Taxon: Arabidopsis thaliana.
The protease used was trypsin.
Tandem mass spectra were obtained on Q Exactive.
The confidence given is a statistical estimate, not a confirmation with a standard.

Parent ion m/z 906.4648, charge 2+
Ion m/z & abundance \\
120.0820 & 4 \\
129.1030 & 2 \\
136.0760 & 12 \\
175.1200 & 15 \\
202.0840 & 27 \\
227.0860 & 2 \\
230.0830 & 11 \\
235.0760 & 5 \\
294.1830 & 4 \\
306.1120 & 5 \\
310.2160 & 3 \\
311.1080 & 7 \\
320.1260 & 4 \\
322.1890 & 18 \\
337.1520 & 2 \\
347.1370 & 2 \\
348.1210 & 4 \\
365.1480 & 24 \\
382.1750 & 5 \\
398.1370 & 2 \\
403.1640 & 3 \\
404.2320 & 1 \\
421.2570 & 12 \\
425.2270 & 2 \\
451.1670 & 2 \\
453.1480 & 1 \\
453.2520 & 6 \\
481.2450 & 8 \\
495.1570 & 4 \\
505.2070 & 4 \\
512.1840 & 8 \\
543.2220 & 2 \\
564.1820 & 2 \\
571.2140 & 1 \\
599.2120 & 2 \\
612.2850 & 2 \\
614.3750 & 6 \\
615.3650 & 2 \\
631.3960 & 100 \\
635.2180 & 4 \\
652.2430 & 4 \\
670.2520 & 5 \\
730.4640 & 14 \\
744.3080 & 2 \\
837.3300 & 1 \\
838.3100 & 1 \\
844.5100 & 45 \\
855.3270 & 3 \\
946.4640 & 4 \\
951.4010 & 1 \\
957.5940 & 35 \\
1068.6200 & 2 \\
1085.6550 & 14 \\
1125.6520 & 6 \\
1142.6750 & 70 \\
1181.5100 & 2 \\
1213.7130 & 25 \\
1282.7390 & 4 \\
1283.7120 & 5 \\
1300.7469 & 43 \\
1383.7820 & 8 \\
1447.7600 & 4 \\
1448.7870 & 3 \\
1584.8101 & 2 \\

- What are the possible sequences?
  SNYM[Oxidation]SAGQINVPIVFR, 99%

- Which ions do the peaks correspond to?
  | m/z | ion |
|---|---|
| 120.0820 | imm(F) |
| 136.0760 | imm(Y) |
| 175.1200 | y1+ |
| 202.0840 | b2+ |
| 235.0760 | internal M[Oxidation]S |
| 306.1120 | internal M[Oxidation]SA |
| 310.2160 | internal VPI |
| 311.1080 | internal YM[Oxidation] |
| 322.1890 | y2+ |
| 337.1520 | a3+ |
| 347.1370 | b3-H2O+ |
| 348.1210 | b3-NH3+ |
| 365.1480 | b3+ |
| 404.2320 | y3-NH3+ |
| 421.2570 | y3+ |
| 495.1570 | b4-NH3+ |
| 512.1840 | b4+ |
| 599.2120 | b5+ |
| 614.3750 | y5-NH3+ |
| 631.3960 | y5+ |
| 652.2430 | b6-H2O+ |
| 670.2520 | b6+ |
| 730.4640 | y6+ |
| 837.3300 | b8-H2O+ |
| 838.3100 | b8-NH3+ |
| 844.5100 | y7+ |
| 855.3270 | b8+ |
| 951.4010 | b9-NH3+ |
| 957.5940 | y8+ |
| 1068.6200 | y9-NH3+ |
| 1085.6550 | y9+ |
| 1125.6520 | y10-NH3+ |
| 1142.6750 | y10+ |
| 1213.7130 | y11+ |
| 1282.7390 | y12-H2O+ |
| 1283.7120 | y12-NH3+ |
| 1300.7469 | y12+ |
| 1383.7820 | y13-CH4SO+ |

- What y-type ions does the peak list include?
  y1, y2, y3, y5, y6, y7, y8, y9, y10, y11 and y12.

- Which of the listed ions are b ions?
  b2, b3, b4, b5, b6 and b8.